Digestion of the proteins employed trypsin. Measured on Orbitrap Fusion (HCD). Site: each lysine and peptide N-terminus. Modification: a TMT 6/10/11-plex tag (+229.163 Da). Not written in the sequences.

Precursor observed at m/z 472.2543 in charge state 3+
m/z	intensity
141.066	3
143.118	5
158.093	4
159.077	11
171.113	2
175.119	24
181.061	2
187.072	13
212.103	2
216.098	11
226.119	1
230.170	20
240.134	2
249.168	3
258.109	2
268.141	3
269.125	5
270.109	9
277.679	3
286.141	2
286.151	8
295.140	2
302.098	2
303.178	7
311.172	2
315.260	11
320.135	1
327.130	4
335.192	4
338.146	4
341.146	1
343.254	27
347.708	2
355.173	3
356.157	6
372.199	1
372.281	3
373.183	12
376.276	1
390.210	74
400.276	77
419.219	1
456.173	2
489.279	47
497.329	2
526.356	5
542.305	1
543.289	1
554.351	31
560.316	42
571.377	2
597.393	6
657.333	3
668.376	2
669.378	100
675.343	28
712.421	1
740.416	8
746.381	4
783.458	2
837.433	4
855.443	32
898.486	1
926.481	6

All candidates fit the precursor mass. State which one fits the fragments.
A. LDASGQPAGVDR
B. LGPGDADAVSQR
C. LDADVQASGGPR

B.

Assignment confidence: firm
Marked peaks: 669.378 b5, 400.276 b2, 390.210 y3, 489.279 y4, 560.316 y5, 855.443 b7, 554.351 b4, 675.343 y6, 343.254 b1, 175.119 y1, 230.170 cleaved tag, 187.072 DA internal, 373.183 y3-NH3, 315.260 a1, 216.098 SQ internal, 159.077 DA-CO internal, 270.109 PGD internal, 740.416 b6, 286.151 y2-NH3, 303.178 y2, 926.481 b8, 143.118 AV-CO internal, 526.356 a4, 158.093 y1-NH3, 746.381 y7, 837.433 b7-H2O, 327.130 GPGD internal, 372.281 a2, 657.333 y6-H2O, 212.103 GPG internal, 302.098 DAD internal, 456.173 PGDAD internal, 171.113 AV internal, 258.109 ADA internal, 497.329 b3, 286.141 DAV internal, 341.146 PGDA internal, 898.486 a8, 712.421 a6, 543.289 y5-NH3, 542.305 y5-H2O, 372.199 y3-H2O